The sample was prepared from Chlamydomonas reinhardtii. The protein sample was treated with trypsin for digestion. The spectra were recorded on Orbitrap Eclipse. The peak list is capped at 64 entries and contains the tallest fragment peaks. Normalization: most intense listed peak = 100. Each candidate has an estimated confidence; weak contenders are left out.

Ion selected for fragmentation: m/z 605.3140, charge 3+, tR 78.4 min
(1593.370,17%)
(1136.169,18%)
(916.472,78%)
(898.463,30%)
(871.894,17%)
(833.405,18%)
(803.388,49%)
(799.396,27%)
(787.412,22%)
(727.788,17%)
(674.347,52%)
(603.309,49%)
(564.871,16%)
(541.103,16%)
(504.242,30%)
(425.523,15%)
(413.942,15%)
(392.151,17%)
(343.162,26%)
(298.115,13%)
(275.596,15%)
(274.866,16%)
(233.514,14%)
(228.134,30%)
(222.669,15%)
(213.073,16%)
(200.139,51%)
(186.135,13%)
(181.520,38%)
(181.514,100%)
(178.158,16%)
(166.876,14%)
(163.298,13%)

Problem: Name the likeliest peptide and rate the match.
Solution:
1. NIDLTNQVLEAVEEAR - 99%

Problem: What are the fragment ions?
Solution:
200.139,a2
228.134,b2
343.162,b3
504.242,y4
603.309,y5
674.347,y6
799.396,b7
803.388,y7
898.463,b8
916.472,y8

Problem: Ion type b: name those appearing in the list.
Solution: b2, b3, b7 and b8.

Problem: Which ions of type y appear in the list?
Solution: y4, y5, y6, y7 and y8.

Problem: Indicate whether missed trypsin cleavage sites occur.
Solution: No.

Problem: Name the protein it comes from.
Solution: Cilia- and flagella-associated protein 36 (CHLRE_09g395250v5, A0A2K3DD80), residues 94 to 109.